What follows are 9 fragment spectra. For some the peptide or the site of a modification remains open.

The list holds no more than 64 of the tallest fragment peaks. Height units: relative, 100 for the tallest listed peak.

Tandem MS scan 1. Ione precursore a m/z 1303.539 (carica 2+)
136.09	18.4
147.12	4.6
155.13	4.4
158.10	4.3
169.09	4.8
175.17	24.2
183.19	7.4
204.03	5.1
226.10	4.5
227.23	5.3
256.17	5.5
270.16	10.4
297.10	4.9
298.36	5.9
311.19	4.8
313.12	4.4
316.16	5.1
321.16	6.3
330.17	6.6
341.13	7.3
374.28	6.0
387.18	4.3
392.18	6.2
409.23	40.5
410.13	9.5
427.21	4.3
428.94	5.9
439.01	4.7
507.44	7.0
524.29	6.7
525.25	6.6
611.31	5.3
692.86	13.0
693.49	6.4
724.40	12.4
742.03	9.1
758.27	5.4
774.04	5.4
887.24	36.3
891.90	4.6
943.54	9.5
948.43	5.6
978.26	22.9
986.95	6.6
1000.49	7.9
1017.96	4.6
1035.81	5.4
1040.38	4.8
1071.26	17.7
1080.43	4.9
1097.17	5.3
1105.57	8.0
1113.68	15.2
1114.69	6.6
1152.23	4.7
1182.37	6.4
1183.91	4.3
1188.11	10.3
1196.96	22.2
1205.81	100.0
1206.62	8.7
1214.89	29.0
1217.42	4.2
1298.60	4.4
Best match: AES[+79.9663]ADS[+79.9663]LGSEDRDLLYSIDAYR - 0.70; else AES[+79.9663]ADSLGS[+79.9663]EDRDLLYSIDAYR - 0.15; else AESADS[+79.9663]LGS[+79.9663]EDRDLLYSIDAYR - 0.10
Peaks accounted for (best match): {"409.23": "y3", "887.24": "y15++", "175.17": "y1", "978.26": "b9", "136.09": "immonium Y", "1071.26": "y19-H3PO4++", "1113.68": "y9", "692.86": "y11++", "724.40": "y6", "270.16": "b3-H3PO4", "943.54": "y16++", "410.13": "y3 isotope", "1000.49": "y8", "183.19": "b2-H2O", "341.13": "b4-H3PO4", "524.29": "y4", "1114.69": "y9 isotope", "321.16": "y2-NH3", "392.18": "y3-NH3", "439.01": "b4", "158.10": "y1-NH3"}

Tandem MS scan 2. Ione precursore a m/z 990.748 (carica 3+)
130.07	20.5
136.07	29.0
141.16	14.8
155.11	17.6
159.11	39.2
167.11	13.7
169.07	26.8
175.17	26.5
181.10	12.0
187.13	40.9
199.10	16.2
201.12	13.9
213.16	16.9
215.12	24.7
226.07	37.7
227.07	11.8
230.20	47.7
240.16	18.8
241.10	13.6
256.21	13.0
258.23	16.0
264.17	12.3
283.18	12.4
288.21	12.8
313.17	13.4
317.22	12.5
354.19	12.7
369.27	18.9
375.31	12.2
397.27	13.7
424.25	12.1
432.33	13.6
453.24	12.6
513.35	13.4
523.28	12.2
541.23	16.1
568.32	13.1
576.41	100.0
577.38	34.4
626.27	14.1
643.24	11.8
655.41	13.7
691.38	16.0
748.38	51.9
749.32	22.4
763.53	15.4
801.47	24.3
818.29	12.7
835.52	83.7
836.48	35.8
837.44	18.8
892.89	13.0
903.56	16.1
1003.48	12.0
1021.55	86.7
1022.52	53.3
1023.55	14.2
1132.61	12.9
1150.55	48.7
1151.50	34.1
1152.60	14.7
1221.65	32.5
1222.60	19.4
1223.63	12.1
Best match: no peptide assigned

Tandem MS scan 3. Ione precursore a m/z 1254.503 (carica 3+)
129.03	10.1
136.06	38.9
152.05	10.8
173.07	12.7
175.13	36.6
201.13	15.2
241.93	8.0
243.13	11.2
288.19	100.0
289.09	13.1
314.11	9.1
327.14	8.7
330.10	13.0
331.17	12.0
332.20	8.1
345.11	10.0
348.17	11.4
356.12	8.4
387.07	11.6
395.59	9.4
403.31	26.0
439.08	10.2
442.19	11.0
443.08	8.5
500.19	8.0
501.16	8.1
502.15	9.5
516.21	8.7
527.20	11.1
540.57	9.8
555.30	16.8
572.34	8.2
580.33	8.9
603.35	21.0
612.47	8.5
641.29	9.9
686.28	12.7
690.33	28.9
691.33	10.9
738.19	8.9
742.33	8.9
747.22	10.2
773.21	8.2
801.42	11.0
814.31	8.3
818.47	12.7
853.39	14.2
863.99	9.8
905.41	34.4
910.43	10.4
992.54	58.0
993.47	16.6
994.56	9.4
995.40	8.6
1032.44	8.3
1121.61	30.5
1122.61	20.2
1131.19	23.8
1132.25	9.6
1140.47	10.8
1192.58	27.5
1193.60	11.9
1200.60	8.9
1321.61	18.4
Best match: not identified

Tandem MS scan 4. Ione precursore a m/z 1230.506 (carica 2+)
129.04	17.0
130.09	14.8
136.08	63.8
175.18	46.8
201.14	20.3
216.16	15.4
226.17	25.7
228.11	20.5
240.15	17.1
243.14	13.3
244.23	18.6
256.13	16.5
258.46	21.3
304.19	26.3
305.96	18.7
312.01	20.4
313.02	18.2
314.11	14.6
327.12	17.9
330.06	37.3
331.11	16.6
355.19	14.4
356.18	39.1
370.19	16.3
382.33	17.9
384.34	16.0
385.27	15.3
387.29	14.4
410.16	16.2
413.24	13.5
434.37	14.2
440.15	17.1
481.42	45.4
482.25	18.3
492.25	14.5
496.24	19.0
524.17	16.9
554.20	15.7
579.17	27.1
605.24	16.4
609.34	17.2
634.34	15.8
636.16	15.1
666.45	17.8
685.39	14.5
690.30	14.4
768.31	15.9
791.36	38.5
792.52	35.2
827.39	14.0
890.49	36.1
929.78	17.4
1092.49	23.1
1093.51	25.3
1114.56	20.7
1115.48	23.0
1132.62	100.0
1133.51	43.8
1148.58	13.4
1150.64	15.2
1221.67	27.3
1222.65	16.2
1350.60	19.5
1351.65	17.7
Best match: LNQSGAS[+79.9663]VGTDEESDVTQEEER - 0.40; else LNQSGASVGT[+79.9663]DEESDVTQEEER - 0.25; else LNQS[+79.9663]GASVGTDEESDVTQEEER - 0.20
Peaks accounted for (best match): {"175.18": "y1", "356.18": "b3", "791.36": "y6", "890.49": "y7", "304.19": "y2", "1093.51": "b11-NH3", "1092.49": "y9", "228.11": "b2", "1350.60": "y11", "1351.65": "y11 isotope", "554.20": "b6-NH3", "690.30": "y5"}

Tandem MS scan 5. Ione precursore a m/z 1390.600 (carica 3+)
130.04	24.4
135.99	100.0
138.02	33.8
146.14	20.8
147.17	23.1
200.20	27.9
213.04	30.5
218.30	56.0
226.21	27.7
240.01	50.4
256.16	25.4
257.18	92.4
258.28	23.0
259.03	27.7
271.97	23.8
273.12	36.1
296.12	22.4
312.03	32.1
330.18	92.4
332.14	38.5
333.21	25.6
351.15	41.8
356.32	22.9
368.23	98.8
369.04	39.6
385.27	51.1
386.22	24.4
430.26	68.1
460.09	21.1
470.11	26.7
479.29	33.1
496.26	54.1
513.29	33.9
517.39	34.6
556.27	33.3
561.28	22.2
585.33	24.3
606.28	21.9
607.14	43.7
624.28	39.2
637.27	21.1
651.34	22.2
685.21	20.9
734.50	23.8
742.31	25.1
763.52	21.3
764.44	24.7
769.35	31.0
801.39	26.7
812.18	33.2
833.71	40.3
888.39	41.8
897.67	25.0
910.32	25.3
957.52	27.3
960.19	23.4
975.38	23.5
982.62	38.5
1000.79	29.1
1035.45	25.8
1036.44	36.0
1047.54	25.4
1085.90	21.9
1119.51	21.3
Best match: not identified

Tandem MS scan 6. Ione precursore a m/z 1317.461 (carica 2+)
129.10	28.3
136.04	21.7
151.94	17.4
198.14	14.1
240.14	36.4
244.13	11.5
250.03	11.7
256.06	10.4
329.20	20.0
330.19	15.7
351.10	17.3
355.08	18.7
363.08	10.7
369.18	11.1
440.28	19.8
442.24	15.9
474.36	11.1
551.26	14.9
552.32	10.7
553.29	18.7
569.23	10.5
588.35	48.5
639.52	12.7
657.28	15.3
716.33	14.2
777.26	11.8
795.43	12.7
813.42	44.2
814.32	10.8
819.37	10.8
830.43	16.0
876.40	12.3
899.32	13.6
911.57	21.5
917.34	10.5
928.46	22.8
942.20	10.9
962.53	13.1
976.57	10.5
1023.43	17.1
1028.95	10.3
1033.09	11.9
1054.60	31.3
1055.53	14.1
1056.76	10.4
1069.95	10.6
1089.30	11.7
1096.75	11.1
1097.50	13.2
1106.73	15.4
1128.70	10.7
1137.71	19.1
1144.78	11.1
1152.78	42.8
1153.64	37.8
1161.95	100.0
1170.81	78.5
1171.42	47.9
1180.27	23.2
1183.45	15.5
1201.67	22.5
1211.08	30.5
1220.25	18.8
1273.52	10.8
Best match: EKAEEEGGS[+79.9663]EEEGS[+79.9663]DRS[+79.9663]PQESK - 0.95
Peaks accounted for: {"588.35": "y5", "240.14": "b2-H2O", "129.10": "y1-H2O", "928.46": "y8-H3PO4", "911.57": "y7", "329.20": "b3", "440.28": "b4-H2O", "1023.43": "b18-H3PO4++", "830.43": "b8", "657.28": "y6-H3PO4", "716.33": "b6", "899.32": "b9-H3PO4", "819.37": "y13++", "363.08": "y3", "569.23": "b5-H2O"}

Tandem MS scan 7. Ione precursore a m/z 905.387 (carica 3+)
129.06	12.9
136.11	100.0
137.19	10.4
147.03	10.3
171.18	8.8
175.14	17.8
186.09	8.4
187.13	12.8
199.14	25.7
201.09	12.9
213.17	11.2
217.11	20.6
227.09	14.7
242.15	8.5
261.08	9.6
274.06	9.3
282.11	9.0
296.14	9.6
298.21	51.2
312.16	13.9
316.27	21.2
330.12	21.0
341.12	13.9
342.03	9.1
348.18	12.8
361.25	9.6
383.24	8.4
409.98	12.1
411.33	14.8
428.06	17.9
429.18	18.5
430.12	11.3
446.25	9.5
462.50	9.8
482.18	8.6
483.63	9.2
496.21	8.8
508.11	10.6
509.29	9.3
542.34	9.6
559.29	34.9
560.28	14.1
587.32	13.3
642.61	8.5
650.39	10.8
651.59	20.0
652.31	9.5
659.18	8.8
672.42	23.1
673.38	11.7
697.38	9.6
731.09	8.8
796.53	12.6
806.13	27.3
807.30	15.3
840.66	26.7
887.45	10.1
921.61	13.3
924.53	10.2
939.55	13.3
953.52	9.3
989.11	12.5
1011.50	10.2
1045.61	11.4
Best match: unknown

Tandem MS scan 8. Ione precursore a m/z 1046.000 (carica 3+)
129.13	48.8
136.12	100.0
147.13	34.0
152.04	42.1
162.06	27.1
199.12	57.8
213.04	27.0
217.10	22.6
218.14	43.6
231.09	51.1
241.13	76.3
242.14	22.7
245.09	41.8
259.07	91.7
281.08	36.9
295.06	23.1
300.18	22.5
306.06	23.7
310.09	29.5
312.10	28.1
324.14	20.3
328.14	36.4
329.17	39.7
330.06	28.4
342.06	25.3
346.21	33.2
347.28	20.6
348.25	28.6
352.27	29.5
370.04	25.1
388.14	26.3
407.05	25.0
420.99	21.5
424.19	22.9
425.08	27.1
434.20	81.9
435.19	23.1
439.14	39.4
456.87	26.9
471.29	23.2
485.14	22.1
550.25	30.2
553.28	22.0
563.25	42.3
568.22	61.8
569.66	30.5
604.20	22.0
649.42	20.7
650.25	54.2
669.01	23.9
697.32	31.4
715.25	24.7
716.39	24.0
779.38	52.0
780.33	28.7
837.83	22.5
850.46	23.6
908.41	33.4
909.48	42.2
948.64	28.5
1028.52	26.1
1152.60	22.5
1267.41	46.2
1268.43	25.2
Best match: EEES[+79.9663]EEES[+79.9663]NEEEEEDDEEESESEAK at M+1 - 0.90; else EEES[+79.9663]EEES[+79.9663]N[+0.9840]EEEEEDDEEESESEAK - 0.10
Peaks accounted for (best match): {"259.07": "b2", "434.20": "y4", "650.25": "y6", "779.38": "y7", "231.09": "a2", "129.13": "y1-H2O", "1267.41": "y11", "218.14": "y2", "563.25": "y5", "147.13": "y1", "908.41": "y8", "780.33": "y7 isotope", "388.14": "b3", "1268.43": "y11 isotope", "370.04": "b3-H2O", "407.05": "b6++", "715.25": "b6-H3PO4", "435.19": "y4 isotope"}

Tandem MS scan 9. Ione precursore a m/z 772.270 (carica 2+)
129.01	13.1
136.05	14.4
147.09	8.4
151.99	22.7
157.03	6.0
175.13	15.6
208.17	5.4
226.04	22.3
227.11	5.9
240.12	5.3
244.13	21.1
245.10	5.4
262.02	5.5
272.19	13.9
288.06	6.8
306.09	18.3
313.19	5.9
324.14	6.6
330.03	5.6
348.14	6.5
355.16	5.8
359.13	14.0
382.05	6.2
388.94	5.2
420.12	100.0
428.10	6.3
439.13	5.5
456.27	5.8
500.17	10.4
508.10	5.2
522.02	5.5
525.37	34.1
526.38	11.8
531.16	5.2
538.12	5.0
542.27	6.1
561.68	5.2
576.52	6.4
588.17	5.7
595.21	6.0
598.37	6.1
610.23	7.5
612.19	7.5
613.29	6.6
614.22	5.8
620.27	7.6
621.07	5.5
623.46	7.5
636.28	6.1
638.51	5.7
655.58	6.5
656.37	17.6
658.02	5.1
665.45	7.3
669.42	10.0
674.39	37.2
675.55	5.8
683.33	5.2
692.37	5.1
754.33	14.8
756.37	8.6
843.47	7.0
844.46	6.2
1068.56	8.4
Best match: SS[+79.9663]SSSSSSGSPS[+79.9663]PSR - 0.25; else S[+79.9663]SSSSSSSGSPS[+79.9663]PSR - 0.20; else SSS[+79.9663]SSSSSGSPS[+79.9663]PSR - 0.15; else SS[+79.9663]SSSSSSGS[+79.9663]PSPSR - 0.10
Peaks accounted for (best match): {"525.37": "y5-H3PO4", "244.13": "b3-H3PO4", "175.13": "y1", "359.13": "y3", "669.42": "y7-H3PO4", "756.37": "y8-H3PO4", "612.19": "y6-H3PO4", "623.46": "y5", "843.47": "y9-H3PO4", "324.14": "b3-H2O", "157.03": "b2-H3PO4", "692.37": "y6-H2O"}

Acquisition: The specimen is from Mus musculus. Instrument: Orbitrap Fusion Lumos. Fragment m/z values are accurate only to about 0.5.